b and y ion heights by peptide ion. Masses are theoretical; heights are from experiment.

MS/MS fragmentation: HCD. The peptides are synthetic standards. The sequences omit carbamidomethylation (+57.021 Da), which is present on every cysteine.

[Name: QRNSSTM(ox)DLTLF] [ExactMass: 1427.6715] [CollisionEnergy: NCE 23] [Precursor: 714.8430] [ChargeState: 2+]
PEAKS
(166.086, 8) = y1
(279.170, 55) = y2
(380.218, 15) = y3
(468.696, 13) = b8^2
(486.242, 3) = b4
(493.302, 4) = y4
(525.238, 19) = b9^2
(573.274, 3) = b5
(575.761, 100) = b10^2
(632.304, 61) = b11^2
(674.322, 4) = b6
(821.357, 8) = b7
(936.384, 12) = b8
(1049.468, 40) = b9
(1150.516, 59) = b10
(1263.600, 5) = b11

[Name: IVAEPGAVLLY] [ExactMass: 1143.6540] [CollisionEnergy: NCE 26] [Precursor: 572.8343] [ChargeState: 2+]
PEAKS
(182.081, 49) = y1
(213.160, 16) = b2
(284.197, 6) = b3
(295.165, 39) = y2
(408.249, 4) = y3
(413.239, 8) = b4
(507.318, 3) = y4
(567.314, 3) = b6
(638.351, 23) = b7
(732.429, 18) = y7
(737.419, 82) = b8
(850.503, 100) = b9
(932.509, 1) = y9
(963.587, 21) = b10

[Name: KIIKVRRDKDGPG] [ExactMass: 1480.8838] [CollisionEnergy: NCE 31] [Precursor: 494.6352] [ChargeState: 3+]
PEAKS
(173.092, 7) = y2
(230.114, 7) = y3
(242.186, 2) = b2
(473.235, 5) = y5
(505.335, 7) = b8^2
(564.318, 11) = y10^2
(569.383, 4) = b9^2
(620.860, 100) = y11^2
(626.896, 14) = b10^2
(655.407, 5) = b11^2
(677.402, 96) = y12^2

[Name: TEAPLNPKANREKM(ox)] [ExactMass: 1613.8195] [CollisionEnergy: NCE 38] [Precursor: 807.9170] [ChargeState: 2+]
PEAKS
(231.098, 97) = b2
(302.135, 40) = b3
(399.187, 16) = b4
(446.737, 8) = y7^2
(495.263, 21) = y8^2
(552.285, 21) = y9^2
(657.353, 63) = y11^2
(692.872, 22) = y12^2
(693.335, 10) = y5
(725.394, 16) = b13^2
(764.372, 26) = y6
(892.467, 12) = y7
(989.520, 100) = y8
(1103.563, 16) = y9
(1313.699, 14) = y11